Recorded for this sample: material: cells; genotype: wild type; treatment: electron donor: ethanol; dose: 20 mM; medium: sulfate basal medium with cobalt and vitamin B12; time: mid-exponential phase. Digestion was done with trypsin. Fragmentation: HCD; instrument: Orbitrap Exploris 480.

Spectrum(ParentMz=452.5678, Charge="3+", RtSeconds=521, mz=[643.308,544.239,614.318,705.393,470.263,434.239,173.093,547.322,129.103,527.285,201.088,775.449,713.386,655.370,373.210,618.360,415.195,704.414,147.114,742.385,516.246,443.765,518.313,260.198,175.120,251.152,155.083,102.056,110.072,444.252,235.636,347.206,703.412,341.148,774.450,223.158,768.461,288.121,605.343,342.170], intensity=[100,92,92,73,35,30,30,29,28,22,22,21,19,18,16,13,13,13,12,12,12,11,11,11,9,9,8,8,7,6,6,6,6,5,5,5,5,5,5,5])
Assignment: REEEVVSGPPEK - 99%
Calculated monoisotopic mass: 1354.6729 Da
Explained intensity: 55%
Bonds covered: 8 of 11
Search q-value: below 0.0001
Source protein: Glycine--tRNA ligase beta subunit (glyS, A0A4P6HJZ1)
Residues: 65-76
Observed mass: 1354.682 Da
Peak identities: 643.308 b5, 544.239 b4, 614.318 y6, 470.263 y4, 129.103 y1-18, 527.285 y5, 713.386 y7, 373.210 y3, 415.195 b3, 147.114 y1, 516.246 a4, 155.083 internal GP, 102.056 E immonium, 235.636 y4^2+